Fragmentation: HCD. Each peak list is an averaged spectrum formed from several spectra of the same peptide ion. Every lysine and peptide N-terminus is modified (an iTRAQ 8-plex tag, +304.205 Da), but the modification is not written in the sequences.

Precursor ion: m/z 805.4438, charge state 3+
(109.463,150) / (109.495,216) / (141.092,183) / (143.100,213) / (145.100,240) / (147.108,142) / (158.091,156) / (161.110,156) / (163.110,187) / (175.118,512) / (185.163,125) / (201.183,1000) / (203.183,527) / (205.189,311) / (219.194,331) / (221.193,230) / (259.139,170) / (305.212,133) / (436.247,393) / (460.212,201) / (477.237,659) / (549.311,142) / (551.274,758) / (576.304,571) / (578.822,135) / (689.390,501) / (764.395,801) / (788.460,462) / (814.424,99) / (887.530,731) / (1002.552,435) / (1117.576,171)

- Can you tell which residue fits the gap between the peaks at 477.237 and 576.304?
  The gap amounts to 99.067; the matching residue is valine (V) at residue mass 99.068.

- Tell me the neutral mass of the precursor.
  Applying (m/z − 1.00728) × 3 yields 2413.310 Da.

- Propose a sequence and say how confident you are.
  - MDKNSIDDVVLVGGSTR | 0.99

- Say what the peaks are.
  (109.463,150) ? / (109.495,216) ? / (141.092,183) ? / (143.100,213) ? / (145.100,240) ? / (147.108,142) ? / (158.091,156) y1-17 / (161.110,156) ? / (163.110,187) ? / (175.118,512) y1 / (185.163,125) ? / (201.183,1000) ? / (203.183,527) ? / (205.189,311) ? / (219.194,331) ? / (221.193,230) ? / (259.139,170) y2-17 / (305.212,133) intact tag / (436.247,393) b1 / (460.212,201) y5-17 / (477.237,659) y5 / (549.311,142) b4^2 / (551.274,758) b2 / (576.304,571) y6 / (578.822,135) ? / (689.390,501) y7 / (764.395,801) b8^2 / (788.460,462) y8 / (814.424,99) ? / (887.530,731) y9 / (1002.552,435) y10 / (1117.576,171) y11

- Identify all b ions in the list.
  b1, b2, b4 and b8.